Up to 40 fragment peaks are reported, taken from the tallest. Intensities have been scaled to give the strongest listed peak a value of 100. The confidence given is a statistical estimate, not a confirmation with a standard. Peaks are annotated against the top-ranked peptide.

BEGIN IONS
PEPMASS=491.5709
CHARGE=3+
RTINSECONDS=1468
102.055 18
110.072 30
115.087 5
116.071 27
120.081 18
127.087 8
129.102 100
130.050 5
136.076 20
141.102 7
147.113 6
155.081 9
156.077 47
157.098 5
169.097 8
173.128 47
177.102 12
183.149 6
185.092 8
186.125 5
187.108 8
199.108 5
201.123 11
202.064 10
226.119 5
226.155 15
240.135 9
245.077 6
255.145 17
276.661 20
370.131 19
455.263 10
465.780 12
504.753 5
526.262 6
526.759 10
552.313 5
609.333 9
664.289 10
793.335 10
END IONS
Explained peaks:
y1: 156.077
y2: 255.145
y4: 455.263
y5: 552.313
y5(2+): 276.661
y6: 609.333
b5: 664.289
b6: 793.335
b2-NH3: 240.135
b2-H2O(2+): 120.081
b3-NH3(2+): 185.092
int AGP: 226.119
E immonium: 102.055
H immonium: 110.072
Y immonium: 136.076
Call: KQEYDEAGPSIVH (confidence 99%)
Backbone bonds with an ion: 7 of 12
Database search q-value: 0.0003
Protein match: Skeletal muscle alpha-actin (Q6TKP3)
Location: 361-373
Measured neutral mass: 1471.691 Da
Residues whose order the peaks leave open: K1-D5, S10-I11

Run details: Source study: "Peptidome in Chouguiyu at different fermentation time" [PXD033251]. Source species: Siniperca chuatsi. The sample: material: fermented fish (Chouguiyu); treatment: spontaneous fermentation; time: 8 days fermentation; extract: peptide extract (0.01 M HCl, ethanol deproteinised). The peptides were measured without protease digestion. Acquisition details: instrument Q Exactive HF, fragmentation HCD.